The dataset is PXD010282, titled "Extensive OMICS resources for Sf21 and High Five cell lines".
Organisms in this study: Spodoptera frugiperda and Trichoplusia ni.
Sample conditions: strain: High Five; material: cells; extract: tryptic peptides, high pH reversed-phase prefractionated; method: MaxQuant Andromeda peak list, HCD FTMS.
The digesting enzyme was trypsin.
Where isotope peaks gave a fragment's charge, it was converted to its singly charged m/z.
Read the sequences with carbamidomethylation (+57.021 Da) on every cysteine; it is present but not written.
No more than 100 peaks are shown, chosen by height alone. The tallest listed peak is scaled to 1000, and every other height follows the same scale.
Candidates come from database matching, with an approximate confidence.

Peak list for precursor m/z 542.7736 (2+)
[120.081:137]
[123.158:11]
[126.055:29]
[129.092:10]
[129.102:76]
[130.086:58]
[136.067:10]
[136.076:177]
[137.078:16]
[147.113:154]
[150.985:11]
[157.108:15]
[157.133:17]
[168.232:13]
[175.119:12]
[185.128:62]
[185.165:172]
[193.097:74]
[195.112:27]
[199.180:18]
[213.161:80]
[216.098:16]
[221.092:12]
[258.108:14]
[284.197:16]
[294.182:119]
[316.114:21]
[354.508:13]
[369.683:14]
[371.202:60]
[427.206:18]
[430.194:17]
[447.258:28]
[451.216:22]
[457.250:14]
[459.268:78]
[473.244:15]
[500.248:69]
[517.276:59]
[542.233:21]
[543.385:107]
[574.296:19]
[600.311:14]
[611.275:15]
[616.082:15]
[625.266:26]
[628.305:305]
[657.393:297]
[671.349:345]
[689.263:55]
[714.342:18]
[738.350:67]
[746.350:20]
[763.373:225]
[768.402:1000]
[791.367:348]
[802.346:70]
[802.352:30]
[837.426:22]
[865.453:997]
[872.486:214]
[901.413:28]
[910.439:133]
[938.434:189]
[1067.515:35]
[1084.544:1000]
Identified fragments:
ion	m/z
precursor	1084.544
b6	791.367
b5	628.305
a6	763.373
b7	938.434
immonium Y	136.076
y1	147.113
immonium F	120.081
y7-H2O	910.439
y2	294.182
y1-H2O	129.102
b4	500.248
b3	371.202
y1-NH3	130.086
y5	714.342
immonium Y isotope	137.078
b5-NH3	611.275
a5	600.311
y3	457.250
Putative peptide: RVDEQYFK
Probability: 0.98
PTMs: none
Monoisotopic mass: 1083.5349 Da
Precursor error: -2.1 ppm
Explained intensity: 42%
Backbone bonds with an ion: 5 of 7
Protein match: Metaxin-2 isoform X5 (LOC113504066, A0A7E5WMK4)
Protein positions: 332-339
Order not shown by the fragments: R1-D3